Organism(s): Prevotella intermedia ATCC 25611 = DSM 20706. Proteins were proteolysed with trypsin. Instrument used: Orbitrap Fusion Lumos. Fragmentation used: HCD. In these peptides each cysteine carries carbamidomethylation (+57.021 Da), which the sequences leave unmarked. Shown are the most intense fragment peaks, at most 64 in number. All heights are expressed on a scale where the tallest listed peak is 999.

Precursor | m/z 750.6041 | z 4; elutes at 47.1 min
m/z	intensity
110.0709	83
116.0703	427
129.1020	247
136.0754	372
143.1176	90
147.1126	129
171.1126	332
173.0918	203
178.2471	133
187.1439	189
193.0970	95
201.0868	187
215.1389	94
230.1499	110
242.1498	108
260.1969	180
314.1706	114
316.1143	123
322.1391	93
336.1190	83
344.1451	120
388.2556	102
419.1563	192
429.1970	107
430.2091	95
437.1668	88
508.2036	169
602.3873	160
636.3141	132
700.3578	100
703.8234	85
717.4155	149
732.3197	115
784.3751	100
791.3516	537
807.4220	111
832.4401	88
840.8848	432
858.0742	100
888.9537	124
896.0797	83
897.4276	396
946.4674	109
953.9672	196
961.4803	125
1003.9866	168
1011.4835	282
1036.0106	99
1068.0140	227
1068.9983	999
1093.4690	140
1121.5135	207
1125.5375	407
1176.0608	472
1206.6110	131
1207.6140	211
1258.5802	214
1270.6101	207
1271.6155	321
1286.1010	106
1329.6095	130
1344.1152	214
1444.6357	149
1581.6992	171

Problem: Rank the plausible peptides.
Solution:
1. IGEDGYTIDDILIHDAHCEDDTLQLK, 0.99

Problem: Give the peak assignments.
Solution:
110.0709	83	imm(H)
116.0703	427	?
129.1020	247	y1-H2O
136.0754	372	imm(Y)
143.1176	90	a2
147.1126	129	y1
171.1126	332	b2
173.0918	203	?
178.2471	133	?
187.1439	189	?
193.0970	95	?
201.0868	187	?
215.1389	94	?
230.1499	110	?
242.1498	108	?
260.1969	180	y2
314.1706	114	?
316.1143	123	?
322.1391	93	int GYT
336.1190	83	int DGY
344.1451	120	int IDD
388.2556	102	y3
419.1563	192	?
429.1970	107	?
430.2091	95	?
437.1668	88	int DGYT
508.2036	169	?
602.3873	160	y5
636.3141	132	?
700.3578	100	?
703.8234	85	?
717.4155	149	y6
732.3197	115	?
784.3751	100	?
791.3516	537	y13(2+)
807.4220	111	?
832.4401	88	y7
840.8848	432	?
858.0742	100	?
888.9537	124	?
896.0797	83	?
897.4276	396	?
946.4674	109	?
953.9672	196	?
961.4803	125	y8
1003.9866	168	?
1011.4835	282	?
1036.0106	99	?
1068.0140	227	?
1068.9983	999	?
1093.4690	140	?
1121.5135	207	y9
1125.5375	407	?
1176.0608	472	?
1206.6110	131	?
1207.6140	211	?
1258.5802	214	y10
1270.6101	207	?
1271.6155	321	?
1286.1010	106	?
1329.6095	130	y11
1344.1152	214	?
1444.6357	149	y12
1581.6992	171	y13

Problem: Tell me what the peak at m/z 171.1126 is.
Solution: Ion: b2. m/z: 171.1126. Corresponds to the first 2 residues (IG), charge 1+.

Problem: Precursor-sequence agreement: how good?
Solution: Against the calculated m/z of 750.6039, the error is +0.2 ppm.

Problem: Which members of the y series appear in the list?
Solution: y1, y2, y3, y5, y6, y7, y8, y9, y10, y11, y12 and y13.